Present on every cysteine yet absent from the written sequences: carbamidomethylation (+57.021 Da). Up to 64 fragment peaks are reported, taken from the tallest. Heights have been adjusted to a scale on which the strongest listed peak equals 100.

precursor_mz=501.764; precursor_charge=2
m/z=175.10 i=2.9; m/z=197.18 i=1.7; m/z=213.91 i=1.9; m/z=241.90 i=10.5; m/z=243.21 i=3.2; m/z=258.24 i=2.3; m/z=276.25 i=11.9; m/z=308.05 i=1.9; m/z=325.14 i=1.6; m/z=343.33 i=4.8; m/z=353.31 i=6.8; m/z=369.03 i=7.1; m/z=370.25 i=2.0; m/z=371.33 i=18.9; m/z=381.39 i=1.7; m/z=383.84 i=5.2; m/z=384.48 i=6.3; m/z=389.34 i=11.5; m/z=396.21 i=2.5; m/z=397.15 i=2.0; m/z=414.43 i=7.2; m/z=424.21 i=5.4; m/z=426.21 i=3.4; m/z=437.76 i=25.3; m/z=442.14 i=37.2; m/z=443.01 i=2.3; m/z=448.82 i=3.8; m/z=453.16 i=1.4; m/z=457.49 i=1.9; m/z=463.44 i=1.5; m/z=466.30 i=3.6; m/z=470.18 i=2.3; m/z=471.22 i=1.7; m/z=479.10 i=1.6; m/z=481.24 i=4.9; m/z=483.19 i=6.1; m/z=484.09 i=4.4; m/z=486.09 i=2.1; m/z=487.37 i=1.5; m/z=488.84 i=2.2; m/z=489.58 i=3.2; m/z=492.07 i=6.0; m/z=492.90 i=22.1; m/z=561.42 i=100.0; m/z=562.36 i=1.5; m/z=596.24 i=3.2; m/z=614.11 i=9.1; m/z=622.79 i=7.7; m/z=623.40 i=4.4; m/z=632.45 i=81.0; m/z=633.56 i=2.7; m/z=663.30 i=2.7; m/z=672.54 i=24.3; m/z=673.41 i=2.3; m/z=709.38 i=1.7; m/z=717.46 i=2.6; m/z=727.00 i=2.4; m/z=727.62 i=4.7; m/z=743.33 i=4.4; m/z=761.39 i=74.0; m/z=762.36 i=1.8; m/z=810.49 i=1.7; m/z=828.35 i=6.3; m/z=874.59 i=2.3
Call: AGIEAGDITR [99%]
Modified residues: none | Elemental formula: C41H71N13O16 | Share of listed intensity explained: 74% | Bonds covered: 7 of 9 | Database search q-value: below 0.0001
Peaks accounted for:
m/z 175.10: y1
m/z 258.24: y2-H2O
m/z 276.25: y2
m/z 343.33: a4
m/z 353.31: b4-H2O
m/z 371.33: b4
m/z 389.34: y3
m/z 424.21: b5-H2O
m/z 437.76: y8(2+)
m/z 442.14: b5
m/z 443.01: b5+i
m/z 481.24: b6-H2O
m/z 492.90: precursor-H2O(2+)
m/z 561.42: y5
m/z 562.36: y5+i
m/z 596.24: b7-H2O
m/z 614.11: b7
m/z 632.45: y6
m/z 633.56: y6+i
m/z 727.62: b8
m/z 761.39: y7
m/z 762.36: y7+i
m/z 828.35: b9
m/z 874.59: y8

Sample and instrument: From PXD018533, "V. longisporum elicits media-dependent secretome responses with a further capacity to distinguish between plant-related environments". Organism of origin: Verticillium longisporum. Sample details: strain: Vl43; material: culture supernatant (exoproteome); medium: simulated xylem medium; time: 4 days in test medium after 4 days pre-culture. Proteins were cut into peptides with trypsin. Instrument and fragmentation method: LTQ Orbitrap Velos, CID. Fragment m/z values are accurate only to about 0.5.